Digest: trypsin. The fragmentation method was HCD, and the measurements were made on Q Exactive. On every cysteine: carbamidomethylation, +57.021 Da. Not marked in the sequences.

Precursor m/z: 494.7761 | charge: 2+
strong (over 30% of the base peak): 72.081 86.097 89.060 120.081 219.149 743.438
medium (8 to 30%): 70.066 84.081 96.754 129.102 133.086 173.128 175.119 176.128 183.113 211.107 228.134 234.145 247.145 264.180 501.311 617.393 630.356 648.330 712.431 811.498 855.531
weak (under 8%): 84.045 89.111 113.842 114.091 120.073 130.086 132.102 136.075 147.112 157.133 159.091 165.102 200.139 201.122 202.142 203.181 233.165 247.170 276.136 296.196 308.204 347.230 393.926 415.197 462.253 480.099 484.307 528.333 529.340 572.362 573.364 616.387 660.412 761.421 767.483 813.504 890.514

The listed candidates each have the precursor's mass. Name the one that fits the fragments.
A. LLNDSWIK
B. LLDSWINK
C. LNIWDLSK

Option C: LNIWDLSK.

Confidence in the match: 99%
Fragment assignments:
86.097	imm L/I
228.134	b2
129.102	y1-H2O
648.330	y5
234.145	y2
84.081	imm K-NH3
211.107	b2-NH3
130.086	y1-NH3
147.112	y1
200.139	a2
761.421	y6
462.253	y4
159.091	imm W
347.230	y3
415.197	int. IWD
Probably co-isolated: VFLENVIR/2 at m/z 495.29, with y1 175.119, b2 247.145, y4 501.311, y5 630.356, y6 743.438, y7 890.514